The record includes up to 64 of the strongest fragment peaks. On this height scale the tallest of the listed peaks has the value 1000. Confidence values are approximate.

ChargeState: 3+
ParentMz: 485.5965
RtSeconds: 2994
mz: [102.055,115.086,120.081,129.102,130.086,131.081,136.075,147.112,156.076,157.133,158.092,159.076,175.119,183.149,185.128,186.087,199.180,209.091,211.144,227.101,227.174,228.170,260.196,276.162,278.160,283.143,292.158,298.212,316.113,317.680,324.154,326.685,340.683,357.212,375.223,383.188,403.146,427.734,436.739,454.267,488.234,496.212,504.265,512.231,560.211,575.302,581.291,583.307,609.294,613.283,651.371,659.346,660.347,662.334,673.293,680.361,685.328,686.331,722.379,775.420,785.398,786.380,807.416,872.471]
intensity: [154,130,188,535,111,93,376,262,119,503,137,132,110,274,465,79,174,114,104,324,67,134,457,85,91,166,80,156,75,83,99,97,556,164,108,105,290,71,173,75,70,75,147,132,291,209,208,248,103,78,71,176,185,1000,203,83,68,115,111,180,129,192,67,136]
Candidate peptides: {"VKEPEPLSAEDIK": "almost certain"}
Precursor error: +0.9 ppm; Bond coverage: 11 of 12; Protein match: DUF7798 domain-containing protein (AXG93_2651s1210, A0A176WKM9); Precursor neutral mass: 1453.768 Da; Residues the ladder does not order: V1-K2
Peaks accounted for:
y6	662.334
b6^2	340.683
y1-H2O	129.102
y2	260.196
int(SAED)	403.146
y1	147.112
b5	583.307
y5	575.302
y7	775.420
y8^2	436.739
b3	357.212
imm. E	102.055
y4	504.265
y8	872.471
b2	228.170
y1-NH3	130.086
y3	375.223
b2-NH3	211.144
int(PEP)	324.154
b6	680.361
b5^2	292.158
int(PLSAED)	613.283
b4	454.267
int(AED)	316.113
y8-H2O^2	427.734

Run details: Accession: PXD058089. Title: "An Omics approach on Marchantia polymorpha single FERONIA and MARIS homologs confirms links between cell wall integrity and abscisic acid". Sample: Marchantia polymorpha. The sample: run type: fraction series; material: thallus with rhizoids; pooled conditions: Tak-1, Tak-2, Mpfer-1, Mpmri-1; extract: strong cation exchange fractionation; fraction: SCX fraction 6. The digest was prepared with trypsin. The instrument was Q Exactive Plus, and the fragmentation method was HCD.